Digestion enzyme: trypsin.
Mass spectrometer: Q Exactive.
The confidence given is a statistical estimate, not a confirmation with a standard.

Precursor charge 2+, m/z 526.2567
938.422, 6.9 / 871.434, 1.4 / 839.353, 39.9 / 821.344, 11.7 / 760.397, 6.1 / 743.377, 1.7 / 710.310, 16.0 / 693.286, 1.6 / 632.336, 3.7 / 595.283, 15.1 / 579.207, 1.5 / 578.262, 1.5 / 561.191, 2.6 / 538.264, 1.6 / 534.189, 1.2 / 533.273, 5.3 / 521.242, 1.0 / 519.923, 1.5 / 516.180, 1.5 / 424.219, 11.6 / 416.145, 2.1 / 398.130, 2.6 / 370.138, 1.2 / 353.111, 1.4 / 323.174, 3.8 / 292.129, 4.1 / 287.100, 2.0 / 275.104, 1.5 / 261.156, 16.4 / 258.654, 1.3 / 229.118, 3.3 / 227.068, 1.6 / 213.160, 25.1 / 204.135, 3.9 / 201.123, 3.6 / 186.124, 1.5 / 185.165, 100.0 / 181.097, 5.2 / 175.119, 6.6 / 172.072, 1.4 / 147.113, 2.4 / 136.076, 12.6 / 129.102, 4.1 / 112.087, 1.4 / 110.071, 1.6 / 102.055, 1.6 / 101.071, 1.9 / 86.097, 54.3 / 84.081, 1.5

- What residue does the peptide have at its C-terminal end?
  Lysine (K).

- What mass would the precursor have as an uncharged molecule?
  1050.499 Da, the result of (m/z minus 1.00728) times 2.

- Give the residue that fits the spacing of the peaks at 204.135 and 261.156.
  Here the gap is 57.021, a match for glycine (G) with its residue mass of 57.021.

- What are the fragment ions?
  147.113 -> y1; 204.135 -> y2; 261.156 -> y3; 424.219 -> y4; 538.264 -> y5; 595.283 -> y6; 710.310 -> y7; 839.353 -> y8; 938.422 -> y9; 213.160 -> b2; 129.102 -> y1-H2O; 186.124 -> y2-H2O; 578.262 -> y6-NH3; 693.286 -> y7-NH3; 821.344 -> y8-H2O; 185.165 -> a2; 172.072 -> internal GN; 201.123 -> internal VE-CO; 229.118 -> internal VE; 287.100 -> internal DGN; 84.081 -> imm. K-NH3; 86.097 -> imm. L/I; 102.055 -> imm. E; 136.076 -> imm. Y

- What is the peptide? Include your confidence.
  LVEDGNYGGK
Certainty: 99%

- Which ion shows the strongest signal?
  That peak, m/z 185.165, is a2: the first 2 residues (LV), charge 1+, minus CO.

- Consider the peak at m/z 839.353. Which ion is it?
  The ion y8 accounts for m/z 839.353: the last 8 residues (EDGNYGGK), charge 1+.